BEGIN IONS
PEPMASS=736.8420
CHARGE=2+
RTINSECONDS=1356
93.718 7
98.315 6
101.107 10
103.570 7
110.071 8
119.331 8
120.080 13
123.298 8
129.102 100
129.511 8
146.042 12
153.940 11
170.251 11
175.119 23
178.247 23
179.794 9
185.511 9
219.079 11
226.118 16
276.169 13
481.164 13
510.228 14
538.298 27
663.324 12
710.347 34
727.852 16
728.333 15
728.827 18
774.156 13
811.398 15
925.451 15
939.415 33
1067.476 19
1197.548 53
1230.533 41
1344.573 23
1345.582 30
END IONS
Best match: KNYQNDGDSIYR
How sure: confident, 99%
Chemical formula: C62H93N19O23
Precursor error: +0.2 ppm
Share of listed intensity explained: 38%
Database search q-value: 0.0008
Species: Prevotella intermedia
Peptide ends: one end was not made by the enzyme
Annotation: y1 = 175.12 | y4 = 538.30 | y6 = 710.35 | y8 = 939.42 | y9 = 1067.48 | y10 = 1230.53 | y11 = 1344.57 | b2-NH3 = 226.12 | a1 = 101.11 | p-NH3++ = 728.33 | y11 isotope = 1345.58

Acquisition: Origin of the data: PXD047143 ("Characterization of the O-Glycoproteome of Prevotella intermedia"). The sample is from Prevotella intermedia ATCC 25611 = DSM 20706. Prevotella intermedia was fractionated into membrane, soluble, detergent-extracted inner membrane and outer membrane vesicle samples to characterise its O-glycoproteome. Some membrane and vesicle samples were partially deglycosylated with trifluoromethanesulfonic acid. Proteins were separated by SDS-PAGE into 12 gel segments, digested and analysed by LC-MS/MS. Experimental condition: strain: ATCC 25611. The peptides result from digestion with trypsin. Mass spectrometer used: Orbitrap Fusion Lumos.